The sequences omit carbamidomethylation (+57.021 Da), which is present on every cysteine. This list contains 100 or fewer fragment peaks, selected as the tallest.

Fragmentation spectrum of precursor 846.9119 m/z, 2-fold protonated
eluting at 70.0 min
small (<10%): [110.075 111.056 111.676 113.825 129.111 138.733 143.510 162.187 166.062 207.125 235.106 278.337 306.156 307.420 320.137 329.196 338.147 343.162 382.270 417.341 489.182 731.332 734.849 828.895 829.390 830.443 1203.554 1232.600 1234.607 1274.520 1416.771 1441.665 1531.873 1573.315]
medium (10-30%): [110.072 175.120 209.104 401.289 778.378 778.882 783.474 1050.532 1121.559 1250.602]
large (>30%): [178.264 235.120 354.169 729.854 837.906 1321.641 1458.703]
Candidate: HPHAEAGSENFDLLR
Assignment confidence: 0.99
Calculated monoisotopic mass: 1691.8016 Da
Error: +4.5 ppm
Backbone bonds with an ion: 8 of 14
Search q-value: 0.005
Protein's organism: Rhizobium etli
Precursor neutral mass: 1691.809 Da
Order not fixed by the main ion series: G7-D12
Assignments:
175.120: y1
401.289: y3
1050.532: y9
1121.559: y10
1250.602: y11
1321.641: y12
1458.703: y13
729.854: y13 2+
778.378: y14 2+
235.120: b2
1232.600: y11-H2O
1441.665: y13-NH3
354.169: b3-H2O
1274.520: b12-H2O
207.125: a2
837.906: precursor-H2O 2+
209.104: HA internal
306.156: PHA internal
320.137: HAE-H2O internal
338.147: HAE internal
110.072: H immonium
778.882: y14 2+ iso1

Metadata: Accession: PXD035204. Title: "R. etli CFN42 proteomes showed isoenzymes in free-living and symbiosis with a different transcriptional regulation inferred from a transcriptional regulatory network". Species: Rhizobium etli CFN 42. The sample: strain: CFN42; material: bacteroids from root nodules; setting: symbiosis with Phaseolus vulgaris; time: 18 days post-inoculation. The digest was prepared with trypsin. Acquisition details: instrument LTQ, fragmentation HCD.